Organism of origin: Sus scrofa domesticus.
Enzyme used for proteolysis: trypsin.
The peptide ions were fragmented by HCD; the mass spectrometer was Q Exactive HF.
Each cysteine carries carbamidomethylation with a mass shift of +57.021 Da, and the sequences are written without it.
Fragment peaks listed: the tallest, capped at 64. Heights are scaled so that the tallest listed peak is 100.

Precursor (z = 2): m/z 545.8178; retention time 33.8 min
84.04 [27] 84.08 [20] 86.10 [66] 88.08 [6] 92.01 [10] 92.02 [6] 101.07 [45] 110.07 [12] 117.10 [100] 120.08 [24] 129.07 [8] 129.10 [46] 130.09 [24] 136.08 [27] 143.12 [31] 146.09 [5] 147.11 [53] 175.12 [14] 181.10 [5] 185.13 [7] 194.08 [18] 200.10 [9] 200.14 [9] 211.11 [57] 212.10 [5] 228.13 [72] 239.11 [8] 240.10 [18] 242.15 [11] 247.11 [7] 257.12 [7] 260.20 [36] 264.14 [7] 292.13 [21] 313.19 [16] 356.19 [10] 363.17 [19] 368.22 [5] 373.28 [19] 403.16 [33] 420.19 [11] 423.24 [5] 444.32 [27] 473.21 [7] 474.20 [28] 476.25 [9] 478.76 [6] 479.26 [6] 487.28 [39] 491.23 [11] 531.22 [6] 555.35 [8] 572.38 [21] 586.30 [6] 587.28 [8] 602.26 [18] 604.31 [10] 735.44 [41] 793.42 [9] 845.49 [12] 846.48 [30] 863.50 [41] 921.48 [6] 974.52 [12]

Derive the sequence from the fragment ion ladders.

For precursor m/z 545.8178 and charge 2+: neutral mass 1089.621 Da.

From a start of water plus a proton (19.018), the y ions read from the C-terminal end:
y1 147.11: +128.09 = K
y2 260.20: +113.09 = L/I
y3 373.28: +113.08 = L/I
y4 444.32: +71.04 = A
y5 572.38: +128.06 = Q
y6 735.44: +163.06 = Y
y7 863.50: +128.06 = Q
From: last y ion; to: whole peptide (MH+); difference: 227.13 = a gap that fits A + R, or L/I + N, or Q + V (order open)

From a start of one proton (1.007), the b ions read from the N-terminal end:
b2 228.13: +227.12 = a gap that fits A + R, or L/I + N, or Q + V (order open)
b3 356.19: +128.06 = Q

What the steps support is [gap 227.12]QYQALLK; they leave the rest open. L is written for L/I.

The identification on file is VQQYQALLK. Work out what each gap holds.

- VQ: calculated 227.127, observed 227.12
Peptide mass: 1089.618 Da (calculated).

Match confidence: 99%
Ion assignments:
84.04: immonium Q-NH3
84.08: immonium K-NH3
86.10: immonium L/I
101.07: immonium Q
129.10: y1-H2O
130.09: y1-NH3
136.08: immonium Y
147.11: y1
185.13: internal-AL
200.10: internal-QA
200.14: a2
211.11: b2-NH3
228.13: b2
257.12: internal-QQ
260.20: y2
264.14: internal-QY-CO
292.13: internal-QY
313.19: internal-QAL
356.19: b3
363.17: internal-YQA
368.22: y6^2+
373.28: y3
420.19: internal-QQY
444.32: y4
476.25: internal-YQAL
491.23: internal-QYQA
555.35: y5-NH3
572.38: y5
735.44: y6
846.48: y7-NH3
863.50: y7
974.52: y8-NH3